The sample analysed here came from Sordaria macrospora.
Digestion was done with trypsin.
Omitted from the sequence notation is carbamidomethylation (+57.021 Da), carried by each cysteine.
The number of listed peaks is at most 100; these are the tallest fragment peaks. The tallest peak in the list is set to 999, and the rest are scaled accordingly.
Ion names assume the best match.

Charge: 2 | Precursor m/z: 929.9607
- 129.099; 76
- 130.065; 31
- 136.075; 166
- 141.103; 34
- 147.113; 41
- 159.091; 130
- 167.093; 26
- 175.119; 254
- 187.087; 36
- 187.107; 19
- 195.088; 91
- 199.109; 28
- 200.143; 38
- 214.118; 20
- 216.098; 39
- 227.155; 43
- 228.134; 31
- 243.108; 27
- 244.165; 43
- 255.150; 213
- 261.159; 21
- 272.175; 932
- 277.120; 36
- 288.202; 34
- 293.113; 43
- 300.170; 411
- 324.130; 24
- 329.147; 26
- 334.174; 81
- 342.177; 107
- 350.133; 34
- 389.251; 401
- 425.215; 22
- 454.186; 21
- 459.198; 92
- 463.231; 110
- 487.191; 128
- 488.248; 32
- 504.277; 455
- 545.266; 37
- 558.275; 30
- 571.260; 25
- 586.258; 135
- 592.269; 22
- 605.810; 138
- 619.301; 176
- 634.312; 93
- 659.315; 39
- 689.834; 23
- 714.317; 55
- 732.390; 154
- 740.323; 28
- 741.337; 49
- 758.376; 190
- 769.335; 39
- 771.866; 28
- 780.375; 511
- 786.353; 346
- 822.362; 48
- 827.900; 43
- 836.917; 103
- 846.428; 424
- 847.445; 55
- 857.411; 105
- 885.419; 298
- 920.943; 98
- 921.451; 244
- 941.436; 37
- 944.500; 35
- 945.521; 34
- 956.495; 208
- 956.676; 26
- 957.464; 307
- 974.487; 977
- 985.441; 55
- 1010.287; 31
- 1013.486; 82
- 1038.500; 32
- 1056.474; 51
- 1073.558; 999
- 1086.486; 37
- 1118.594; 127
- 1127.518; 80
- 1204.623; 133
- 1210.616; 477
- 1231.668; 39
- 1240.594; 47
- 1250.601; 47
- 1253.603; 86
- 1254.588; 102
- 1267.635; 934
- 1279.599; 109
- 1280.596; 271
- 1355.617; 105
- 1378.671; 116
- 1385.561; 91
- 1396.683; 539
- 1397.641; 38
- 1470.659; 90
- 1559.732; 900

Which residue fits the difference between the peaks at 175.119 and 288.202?
The difference is 113.083, which corresponds to leucine or isoleucine (L/I), residue mass 113.084.

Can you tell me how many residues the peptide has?
15 residues in total.

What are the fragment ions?
ion	m/z
y1 +R	175.119
y2 +I	288.202
y3 +T	389.251
y4 +D	504.277
y5 +D	619.301
y6 +L	732.390
y7 +N	846.428
y8 +Q	974.487
y9 +V	1073.558
y10 +H	1210.616
y10²⁺	605.810
y11 +G	1267.635
y11²⁺	634.312
y12 +E	1396.683
y13 +Y	1559.732
y13²⁺	780.375
y14²⁺ +I	836.917
b2 +WI	300.170
b3 +Y	463.231
b4 +E	592.269
b6 +GH	786.353
b7 +V	885.419
b8 +Q	1013.486
b9 +N	1127.518
b10 +L	1240.594
b11 +D	1355.617
b12 +D	1470.659
y8-NH3	957.464
y11-NH3	1250.601
y12-H2O	1378.671
y12-H2O²⁺	689.834
y13-NH3²⁺	771.866
y14-H2O²⁺	827.900
a2	272.175
prec-H2O²⁺	920.943
prec-NH3²⁺	921.451
internal GH-CO	167.093
internal GH	195.088
internal VQ	228.134
internal QN	243.108
internal YE	293.113
internal EGH	324.130
internal VQN	342.177
internal YEG	350.133
internal YEGH	487.191
imm Y	136.075
imm W	159.091

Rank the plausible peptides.
WIYEGHVQNLDDTIR
Reliability: 99%

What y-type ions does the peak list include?
y1, y2, y3, y4, y5, y6, y7, y8, y9, y10, y11, y12, y13 and y14.

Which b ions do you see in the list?
b2, b3, b4, b6, b7, b8, b9, b10, b11 and b12.

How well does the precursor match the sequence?
The calculated value is m/z 929.9578, and the resulting error is +3.2 ppm.

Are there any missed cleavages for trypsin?
It has none.